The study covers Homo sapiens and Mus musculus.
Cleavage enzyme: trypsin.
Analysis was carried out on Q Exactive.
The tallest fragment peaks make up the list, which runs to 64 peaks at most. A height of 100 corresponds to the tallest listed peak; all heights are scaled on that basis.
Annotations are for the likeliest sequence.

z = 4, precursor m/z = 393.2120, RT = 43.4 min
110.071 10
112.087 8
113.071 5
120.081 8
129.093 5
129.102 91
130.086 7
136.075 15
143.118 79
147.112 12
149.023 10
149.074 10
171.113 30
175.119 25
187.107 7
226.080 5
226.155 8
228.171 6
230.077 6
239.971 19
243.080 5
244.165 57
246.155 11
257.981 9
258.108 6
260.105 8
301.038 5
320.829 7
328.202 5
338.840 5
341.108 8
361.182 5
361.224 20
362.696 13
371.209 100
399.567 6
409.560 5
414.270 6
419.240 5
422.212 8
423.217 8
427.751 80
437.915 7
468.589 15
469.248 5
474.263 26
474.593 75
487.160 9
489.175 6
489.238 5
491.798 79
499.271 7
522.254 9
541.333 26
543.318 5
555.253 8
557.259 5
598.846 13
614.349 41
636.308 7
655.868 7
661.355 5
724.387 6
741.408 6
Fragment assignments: [(112.087, "immonium R-NH3"), (175.119, "y1"), (243.080, "b2-NH3"), (260.105, "b2"), (328.202, "y8+++"), (361.224, "y9+++"), (362.696, "y6-NH3++"), (371.209, "y6++"), (399.567, "y10+++"), (419.240, "y7-NH3++"), (427.751, "y7++"), (489.175, "b4"), (491.798, "y8++"), (499.271, "y4-NH3"), (541.333, "y9++"), (598.846, "y10++"), (655.868, "y11++"), (724.387, "y6-NH3"), (741.408, "y6")]
Match: MQNDVKLPQGQRR - 0.99
Modifications: none; Bonds covered: 7 of 12; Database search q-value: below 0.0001; From protein: Mitochondrial dicarboxylate carrier (SLC25A10, Q9UBX3); Organism: Homo sapiens; Precursor neutral mass: 1568.819 Da